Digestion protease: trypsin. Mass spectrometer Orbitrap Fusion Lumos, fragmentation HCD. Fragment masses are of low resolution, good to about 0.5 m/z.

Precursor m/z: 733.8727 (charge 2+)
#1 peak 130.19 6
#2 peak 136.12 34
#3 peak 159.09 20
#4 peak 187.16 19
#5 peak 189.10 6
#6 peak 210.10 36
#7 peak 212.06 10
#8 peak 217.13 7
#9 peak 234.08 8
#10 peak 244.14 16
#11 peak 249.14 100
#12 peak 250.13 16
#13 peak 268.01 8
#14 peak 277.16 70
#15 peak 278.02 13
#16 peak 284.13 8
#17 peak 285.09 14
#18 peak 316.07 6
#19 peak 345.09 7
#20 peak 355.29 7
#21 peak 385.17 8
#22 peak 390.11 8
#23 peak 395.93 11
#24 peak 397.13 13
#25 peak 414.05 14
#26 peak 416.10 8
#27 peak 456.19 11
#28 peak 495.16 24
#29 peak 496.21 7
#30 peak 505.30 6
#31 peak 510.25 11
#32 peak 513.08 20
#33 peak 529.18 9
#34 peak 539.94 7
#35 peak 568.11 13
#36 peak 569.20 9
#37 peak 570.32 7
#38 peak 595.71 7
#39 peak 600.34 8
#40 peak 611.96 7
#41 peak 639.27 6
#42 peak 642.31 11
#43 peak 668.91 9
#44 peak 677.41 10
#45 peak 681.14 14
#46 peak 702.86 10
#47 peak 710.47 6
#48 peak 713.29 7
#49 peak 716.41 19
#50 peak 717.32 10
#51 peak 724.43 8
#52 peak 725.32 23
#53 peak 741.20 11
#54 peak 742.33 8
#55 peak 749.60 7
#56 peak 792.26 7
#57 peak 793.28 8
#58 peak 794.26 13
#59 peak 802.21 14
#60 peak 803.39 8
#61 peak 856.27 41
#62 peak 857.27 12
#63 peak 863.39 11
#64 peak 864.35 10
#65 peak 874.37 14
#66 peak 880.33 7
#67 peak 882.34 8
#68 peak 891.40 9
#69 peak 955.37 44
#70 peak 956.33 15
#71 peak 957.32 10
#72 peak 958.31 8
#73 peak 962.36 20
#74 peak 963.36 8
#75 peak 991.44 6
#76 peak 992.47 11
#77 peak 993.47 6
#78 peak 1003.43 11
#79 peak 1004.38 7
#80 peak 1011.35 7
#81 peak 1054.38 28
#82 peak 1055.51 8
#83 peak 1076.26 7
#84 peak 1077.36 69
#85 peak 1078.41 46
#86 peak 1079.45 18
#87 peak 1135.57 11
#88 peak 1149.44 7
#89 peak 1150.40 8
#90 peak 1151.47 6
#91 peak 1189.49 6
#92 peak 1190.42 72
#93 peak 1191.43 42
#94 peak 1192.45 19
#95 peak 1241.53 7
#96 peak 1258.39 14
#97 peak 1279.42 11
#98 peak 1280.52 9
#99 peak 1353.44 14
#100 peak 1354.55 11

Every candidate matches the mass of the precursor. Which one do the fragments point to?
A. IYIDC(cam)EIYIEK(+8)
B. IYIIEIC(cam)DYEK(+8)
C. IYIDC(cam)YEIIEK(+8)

Selected: C, IYIDC(cam)YEIIEK(+8). Ion types: b and y; matched: 13 for A, 8 for B and 15 for C.

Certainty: secure
Interpreted peaks:
- 284.13: y2
- 397.13: y3
- 510.25: y4
- 639.27: y5
- 802.21: y6
- 962.36: y7
- 1077.36: y8
- 1190.42: y9
- 595.71: y9^2+
- 1353.44: y10
- 677.41: y10^2+
- 277.16: b2
- 390.11: b3
- 505.30: b4
- 249.14: a2
- 136.12: immonium Y
- 803.39: y6 isotope
- 963.36: y7 isotope
- 1078.41: y8 isotope
- 1191.43: y9 isotope
- 1354.55: y10 isotope